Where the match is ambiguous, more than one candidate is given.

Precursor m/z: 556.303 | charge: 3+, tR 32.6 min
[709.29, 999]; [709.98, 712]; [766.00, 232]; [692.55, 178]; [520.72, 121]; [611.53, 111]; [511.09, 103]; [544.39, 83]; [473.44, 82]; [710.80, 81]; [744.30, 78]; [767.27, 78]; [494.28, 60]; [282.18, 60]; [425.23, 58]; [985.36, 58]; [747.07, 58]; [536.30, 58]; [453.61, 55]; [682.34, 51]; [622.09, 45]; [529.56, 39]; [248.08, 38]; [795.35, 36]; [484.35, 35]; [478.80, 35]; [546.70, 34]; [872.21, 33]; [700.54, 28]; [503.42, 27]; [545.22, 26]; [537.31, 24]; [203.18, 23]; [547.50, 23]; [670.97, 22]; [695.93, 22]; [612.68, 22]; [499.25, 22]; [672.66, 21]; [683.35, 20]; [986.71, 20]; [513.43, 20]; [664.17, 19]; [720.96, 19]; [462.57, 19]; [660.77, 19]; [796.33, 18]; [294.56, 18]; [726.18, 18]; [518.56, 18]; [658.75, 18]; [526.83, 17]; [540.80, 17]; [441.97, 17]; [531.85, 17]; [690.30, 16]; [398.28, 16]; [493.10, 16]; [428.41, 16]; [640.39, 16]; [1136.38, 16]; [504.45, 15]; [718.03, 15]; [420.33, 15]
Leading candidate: SEREIEQLKEHLR (0.90)
Modifications: none
Matched intensity: 10%
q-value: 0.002
Protein match: TRIO and F-actin-binding protein (TRIOBP, Q9H2D6)
Protein positions: 2335-2347
Species: Homo sapiens
Order not fixed by the main ion series: S1-E6, K9-E10, H11-L12
Assigned peaks:
- 425.23: y3
- 536.30: y4-H2O
- 682.34: y5
- 683.35: y5 13C
- 744.30: b6
- 747.07: b12 2+
- 795.35: y6
- 796.33: y6 13C
- 985.36: b8

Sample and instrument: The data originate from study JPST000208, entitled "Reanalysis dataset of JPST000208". The sample analysed here came from Homo sapiens. Experimental condition: material: cultured cells; health: colorectal cancer; mixed cell lines: SW480 (non-metastatic) and SW620 (metastatic). The proteins were cleaved with trypsin. MS instrument: LTQ Orbitrap Velos. Fragment m/z values are accurate only to about 0.5.